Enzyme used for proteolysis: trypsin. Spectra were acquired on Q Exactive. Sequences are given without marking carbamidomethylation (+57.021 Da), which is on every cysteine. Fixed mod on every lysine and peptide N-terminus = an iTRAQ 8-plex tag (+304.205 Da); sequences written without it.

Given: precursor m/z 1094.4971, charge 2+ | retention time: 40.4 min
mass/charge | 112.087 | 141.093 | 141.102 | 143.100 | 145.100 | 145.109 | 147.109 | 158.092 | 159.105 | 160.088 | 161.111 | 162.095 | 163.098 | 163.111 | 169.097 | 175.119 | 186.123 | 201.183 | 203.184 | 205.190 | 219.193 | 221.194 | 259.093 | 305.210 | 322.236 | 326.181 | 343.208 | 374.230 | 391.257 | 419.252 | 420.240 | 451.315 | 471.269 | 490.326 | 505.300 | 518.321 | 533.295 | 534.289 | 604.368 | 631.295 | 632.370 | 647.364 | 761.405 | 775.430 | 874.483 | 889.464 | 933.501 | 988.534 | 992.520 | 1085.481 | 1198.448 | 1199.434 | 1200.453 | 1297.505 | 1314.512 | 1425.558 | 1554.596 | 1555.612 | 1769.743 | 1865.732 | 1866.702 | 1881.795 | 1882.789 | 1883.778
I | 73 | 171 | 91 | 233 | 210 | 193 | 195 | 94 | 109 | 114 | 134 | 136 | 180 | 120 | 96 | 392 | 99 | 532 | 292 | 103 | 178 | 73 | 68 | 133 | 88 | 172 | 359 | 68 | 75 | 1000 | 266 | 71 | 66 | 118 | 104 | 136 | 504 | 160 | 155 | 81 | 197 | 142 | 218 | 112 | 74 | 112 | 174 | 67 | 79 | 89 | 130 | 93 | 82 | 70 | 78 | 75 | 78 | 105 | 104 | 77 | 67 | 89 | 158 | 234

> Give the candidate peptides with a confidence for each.
- NVEQVCCSFECQPAR (prob. 0.99)

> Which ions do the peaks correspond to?
419.252 -> b1, 175.119 -> y1, 343.208 -> y3, 326.181 -> y3-NH3, 647.364 -> b3, 518.321 -> b2, 305.210 -> intact tag, 490.326 -> a2, 775.430 -> b4, 1769.743 -> y14, 158.092 -> y1-NH3, 1085.481 -> parent-H2O++, 631.295 -> y5, 1314.512 -> y10, 391.257 -> a1, 874.483 -> b5, 112.087 -> immonium R-NH3, 471.269 -> y4

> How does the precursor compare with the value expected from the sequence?
The error is -0.8 ppm relative to the theoretical m/z of 1094.4980.

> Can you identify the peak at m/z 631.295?
m/z 631.295 corresponds to y5, i.e. the last 5 residues (CQPAR), charge 1+.

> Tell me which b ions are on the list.
b1, b2, b3, b4 and b5.